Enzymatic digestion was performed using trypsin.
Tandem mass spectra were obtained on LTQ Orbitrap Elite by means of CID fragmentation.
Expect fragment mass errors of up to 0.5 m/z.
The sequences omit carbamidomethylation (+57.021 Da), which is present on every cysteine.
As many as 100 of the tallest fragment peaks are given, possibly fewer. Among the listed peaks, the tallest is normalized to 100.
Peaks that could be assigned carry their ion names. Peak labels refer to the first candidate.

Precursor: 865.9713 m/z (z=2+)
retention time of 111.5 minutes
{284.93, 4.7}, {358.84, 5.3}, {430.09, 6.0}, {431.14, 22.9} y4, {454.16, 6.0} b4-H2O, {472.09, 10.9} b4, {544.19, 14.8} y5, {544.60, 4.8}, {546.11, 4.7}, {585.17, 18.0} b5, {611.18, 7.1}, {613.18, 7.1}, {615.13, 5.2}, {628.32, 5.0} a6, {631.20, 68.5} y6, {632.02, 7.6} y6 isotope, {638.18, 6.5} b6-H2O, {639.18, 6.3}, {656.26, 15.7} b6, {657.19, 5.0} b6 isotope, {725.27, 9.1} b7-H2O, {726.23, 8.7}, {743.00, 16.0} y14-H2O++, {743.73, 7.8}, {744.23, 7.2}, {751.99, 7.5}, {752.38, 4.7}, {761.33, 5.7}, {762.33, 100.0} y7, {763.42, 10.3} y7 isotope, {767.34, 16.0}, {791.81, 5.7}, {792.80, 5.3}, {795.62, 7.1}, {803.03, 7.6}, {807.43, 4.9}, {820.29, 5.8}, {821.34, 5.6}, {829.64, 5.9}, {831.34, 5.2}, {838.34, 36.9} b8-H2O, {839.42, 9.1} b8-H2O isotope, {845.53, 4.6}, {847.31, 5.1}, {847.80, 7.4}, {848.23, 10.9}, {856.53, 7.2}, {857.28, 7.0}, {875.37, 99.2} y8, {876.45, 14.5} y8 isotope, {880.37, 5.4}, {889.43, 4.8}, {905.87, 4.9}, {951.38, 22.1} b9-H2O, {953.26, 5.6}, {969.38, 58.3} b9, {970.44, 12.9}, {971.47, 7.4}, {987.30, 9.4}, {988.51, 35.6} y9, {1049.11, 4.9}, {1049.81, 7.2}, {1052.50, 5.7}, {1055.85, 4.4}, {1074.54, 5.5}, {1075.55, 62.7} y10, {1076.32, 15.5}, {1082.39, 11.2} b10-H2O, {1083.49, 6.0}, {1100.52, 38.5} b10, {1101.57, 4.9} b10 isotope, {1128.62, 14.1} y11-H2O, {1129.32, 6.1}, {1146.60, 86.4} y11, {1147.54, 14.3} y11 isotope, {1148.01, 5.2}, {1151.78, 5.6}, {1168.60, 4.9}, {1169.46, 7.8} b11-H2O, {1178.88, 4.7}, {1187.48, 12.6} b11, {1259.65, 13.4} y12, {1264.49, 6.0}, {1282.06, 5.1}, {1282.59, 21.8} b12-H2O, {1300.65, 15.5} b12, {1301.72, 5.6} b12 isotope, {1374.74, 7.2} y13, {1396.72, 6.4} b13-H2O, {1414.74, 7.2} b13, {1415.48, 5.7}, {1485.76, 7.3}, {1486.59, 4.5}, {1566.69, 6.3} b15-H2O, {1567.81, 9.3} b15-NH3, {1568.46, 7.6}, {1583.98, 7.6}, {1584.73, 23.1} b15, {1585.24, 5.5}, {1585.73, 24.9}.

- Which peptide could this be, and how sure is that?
  LDQDIASLLMSINAVK
Est. probability: 0.99
Runners-up: none

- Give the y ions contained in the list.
  y4, y5, y6, y7, y8, y9, y10, y11, y12 and y13.

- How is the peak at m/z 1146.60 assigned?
  m/z 1146.60: y11, the last 11 residues (ASLLMSINAVK), charge 1+.

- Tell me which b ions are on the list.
  b4, b5, b6, b9, b10, b11, b12, b13 and b15.

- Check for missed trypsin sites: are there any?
  No.